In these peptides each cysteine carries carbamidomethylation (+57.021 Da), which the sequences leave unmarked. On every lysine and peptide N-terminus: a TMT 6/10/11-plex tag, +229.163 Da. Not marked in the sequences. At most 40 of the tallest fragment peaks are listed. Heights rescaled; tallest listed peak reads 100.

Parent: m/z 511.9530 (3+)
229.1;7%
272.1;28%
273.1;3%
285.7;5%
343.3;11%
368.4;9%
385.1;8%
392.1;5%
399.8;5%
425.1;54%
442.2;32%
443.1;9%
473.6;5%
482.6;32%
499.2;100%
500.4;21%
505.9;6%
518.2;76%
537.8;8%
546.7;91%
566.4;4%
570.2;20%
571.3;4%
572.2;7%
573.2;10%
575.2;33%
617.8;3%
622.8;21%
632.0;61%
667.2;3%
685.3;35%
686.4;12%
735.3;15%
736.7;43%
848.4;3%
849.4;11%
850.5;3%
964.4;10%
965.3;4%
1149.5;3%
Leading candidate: ITQ[+0.9840]YLDAGGIPR
How sure: strong, 95%
Modified residues: deamidation on Q3; Monoisotopic mass: 1532.8401 Da; Explained intensity: 88%; Bonds covered: 8 of 11; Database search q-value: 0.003; Precursor neutral mass: 1532.837 Da; Residues whose order the peaks leave open: I1-Q3, P11-R12
Labelled peaks: 272.1: y2, 285.7: y6²⁺, 343.3: y7²⁺ or b1, 385.1: y3, 399.8: y8²⁺, 425.1: y4-NH3 or b5²⁺, 442.2: y4, 443.1: y4 iso1, 473.6: b6-H2O²⁺, 482.6: b6²⁺, 499.2: y5, 500.4: y5 iso1, 505.9: precursor-H2O³⁺, 518.2: b7²⁺, 537.8: b8-H2O²⁺, 546.7: b8²⁺, 566.4: b9-H2O²⁺, 570.2: y6, 571.3: y6 iso1, 573.2: b3, 575.2: b9²⁺, 622.8: b10-H2O²⁺, 632.0: b10²⁺, 667.2: y7-H2O, 685.3: y7, 686.4: y7 iso1, 849.4: b5, 850.5: b5 iso1, 964.4: b6, 965.3: b6 iso1, 1149.5: b9

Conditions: Species listed for the study: Homo sapiens and Mus musculus. Conditions of this sample: material: hippocampus; tmt channels: Ubqln2 knockout and wild type littermates mixed; method: TMT10-plex SPS-MS3, Orbitrap Fusion; fraction: 12. Proteins were subjected to digestion with trypsin. Fragmentation technique: CID. MS2 resolution: low (0.5 m/z tolerance).